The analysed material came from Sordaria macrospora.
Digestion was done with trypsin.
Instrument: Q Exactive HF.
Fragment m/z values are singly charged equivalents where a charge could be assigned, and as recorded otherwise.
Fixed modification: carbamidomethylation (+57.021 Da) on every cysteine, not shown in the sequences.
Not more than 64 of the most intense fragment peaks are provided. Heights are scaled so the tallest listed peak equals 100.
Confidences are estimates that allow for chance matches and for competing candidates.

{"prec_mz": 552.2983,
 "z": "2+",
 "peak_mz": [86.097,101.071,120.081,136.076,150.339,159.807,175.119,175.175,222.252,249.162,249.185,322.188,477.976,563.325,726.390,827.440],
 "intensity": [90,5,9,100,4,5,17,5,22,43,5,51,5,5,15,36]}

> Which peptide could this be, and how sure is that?
LYTYQLFR
ID confidence: very strong, 99%

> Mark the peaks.
ion	m/z
y_1	175.119
y_2	322.188
y_4	563.325
y_5	726.390
y_6	827.440
a_2	249.162
Imm-L/I	86.097
Imm-Q	101.071
Imm-F	120.081
Imm-Y	136.076

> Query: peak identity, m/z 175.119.
The signal at m/z 175.119 is annotated y_1: the last residue (R), charge 1+.

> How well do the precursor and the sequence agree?
Taking 552.2978 as the calculated m/z, the error equals +0.8 ppm.

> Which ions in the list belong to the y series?
y1, y2, y4, y5 and y6.

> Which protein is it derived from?
Protein kinase domain-containing protein (SMACR_04408, A0A8S8ZN98), residues 139 to 146.